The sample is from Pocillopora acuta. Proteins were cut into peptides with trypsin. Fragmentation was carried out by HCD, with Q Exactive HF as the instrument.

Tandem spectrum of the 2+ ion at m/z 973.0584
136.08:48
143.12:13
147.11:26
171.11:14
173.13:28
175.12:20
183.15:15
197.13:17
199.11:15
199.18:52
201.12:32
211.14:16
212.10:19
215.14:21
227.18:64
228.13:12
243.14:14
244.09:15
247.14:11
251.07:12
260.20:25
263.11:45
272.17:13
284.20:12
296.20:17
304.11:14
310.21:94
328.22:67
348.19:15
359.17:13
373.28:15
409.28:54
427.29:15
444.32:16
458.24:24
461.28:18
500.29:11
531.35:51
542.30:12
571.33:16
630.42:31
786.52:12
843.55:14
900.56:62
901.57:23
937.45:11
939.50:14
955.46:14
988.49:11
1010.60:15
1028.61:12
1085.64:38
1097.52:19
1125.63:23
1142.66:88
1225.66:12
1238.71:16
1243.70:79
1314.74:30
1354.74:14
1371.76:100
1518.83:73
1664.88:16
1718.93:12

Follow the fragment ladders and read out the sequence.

A precursor at m/z 973.0584 with charge 2+ means a neutral mass of 1944.102 Da.

y ladder, read from the C-terminal end, beginning with water plus a proton (19.018):
y1 147.11: +128.09 = K
y2 260.20: +113.09 = L/I
y3 373.28: +113.08 = L/I
y4 444.32: +71.04 = A
y5 531.35: +87.03 = S
y6 630.42: +99.07 = V
y? 786.52: +156.10 = tentatively R, or G + V, order unknown
y? 900.56: +114.04 = tentatively N, or G + G
y? 1028.61: +128.05 = Q
y? 1085.64: +57.03 = G
y? 1142.66: +57.02 = G
y? 1243.70: +101.04 = T
y? 1314.74: +71.04 = A
y? 1371.76: +57.02 = G
y? 1518.83: +147.07 = F
y? 1718.93: +200.10 = tentatively L/I + S, or T + V, order unknown
The whole peptide (MH+) lies 226.18 above the last y ion, matching tentatively L/I + L/I

We read the b series from the N-terminus, starting from a proton (1.007):
b2 227.18: +226.17 = tentatively L/I + L/I
b3 328.22: +101.04 = T
b4 427.29: +99.07 = V

That gives (226.17 Da)TVFGATGGQ(114.04 Da)(156.10 Da)VSALLK; these steps do not settle the rest. L = Leu or Ile.

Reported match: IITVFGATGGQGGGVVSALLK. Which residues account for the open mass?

226.17: II, 226.168 by calculation
114.04: GG, 114.043 by calculation
156.10: GV, 156.090 by calculation
Total: 1944.104 Da calculated, 1944.102 Da from the precursor.

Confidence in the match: secure
Assigned peaks: 147.11: y1 | 260.20: y2 | 373.28: y3 | 444.32: y4 | 531.35: y5 | 630.42: y6 | 786.52: y8 | 900.56: y10 | 1028.61: y11 | 1085.64: y12 | 1142.66: y13 | 1243.70: y14 | 1314.74: y15 | 1371.76: y16 | 1518.83: y17 | 1718.93: y19 | 227.18: b2 | 328.22: b3 | 427.29: b4 | 1010.60: y11-H2O | 1125.63: y13-NH3 | 1354.74: y16-NH3 | 310.21: b3-H2O | 409.28: b4-H2O | 199.18: a2 | 173.13: int TV-CO | 197.13: int IT-H2O | 201.12: int TV | 215.14: int IT | 348.19: int TVF | 461.28: int ITVF